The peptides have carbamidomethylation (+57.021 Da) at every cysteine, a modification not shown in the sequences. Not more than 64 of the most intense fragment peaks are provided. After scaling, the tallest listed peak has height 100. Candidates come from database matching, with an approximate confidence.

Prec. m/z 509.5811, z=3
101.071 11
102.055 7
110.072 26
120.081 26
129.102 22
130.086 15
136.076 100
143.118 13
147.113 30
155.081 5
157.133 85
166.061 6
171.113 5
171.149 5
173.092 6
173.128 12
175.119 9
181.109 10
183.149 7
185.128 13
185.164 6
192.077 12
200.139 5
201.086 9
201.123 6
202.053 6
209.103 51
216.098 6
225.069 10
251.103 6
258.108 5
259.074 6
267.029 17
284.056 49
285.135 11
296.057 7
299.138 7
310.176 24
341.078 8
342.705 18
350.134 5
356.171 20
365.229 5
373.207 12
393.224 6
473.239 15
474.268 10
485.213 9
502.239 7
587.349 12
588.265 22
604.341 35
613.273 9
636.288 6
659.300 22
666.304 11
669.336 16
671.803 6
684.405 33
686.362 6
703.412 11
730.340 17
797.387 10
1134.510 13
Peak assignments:
y(1)+ +K: 147.113
y(2)+ +Y: 310.176
y(3)+ +Y: 473.239
y(4)+ +D: 588.265
y(5)+ +A: 659.300
y(6)+ +A: 730.340
y(9)+ +FEQ: 1134.510
y(10)++ +H: 636.288
y(11)++ +A: 671.803
b(2)+ +AI: 185.128
b(4)+ +AH: 393.224
b(6)+ +FE: 669.336
b(7)+ +Q: 797.387
y(1)-H2O+: 129.102
y(1)-NH3+: 130.086
y(8)-H2O++: 485.213
a(2)+: 157.133
a(4)+: 365.229
internal AH-CO: 181.109
internal AH: 209.103
internal EQ: 258.108
internal HF: 285.135
internal ADY: 350.134
internal AHF: 356.171
Q immonium: 101.071
E immonium: 102.055
H immonium: 110.072
F immonium: 120.081
Y immonium: 136.076
Proposed peptide: AIAHFEQAADYYK
ID confidence: confident, 99%
Formula: C71H99N17O21; Calculated monoisotopic mass: 1525.7201 Da; Precursor mass error: +0.9 ppm; Explained intensity: 61%; Cleavages seen: 10 of 12; Organism: Danio rerio; Observed mass: 1525.721 Da; Order not shown by the fragments: A1-I2, F5-E6

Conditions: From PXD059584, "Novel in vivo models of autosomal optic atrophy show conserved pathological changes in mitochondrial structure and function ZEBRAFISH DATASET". Species: Danio rerio. Recorded for this sample: material: larval heads. The proteins were cleaved with trypsin. Source instrument: Q Exactive. Fragment m/z values are singly charged equivalents where a charge could be assigned, and as recorded otherwise.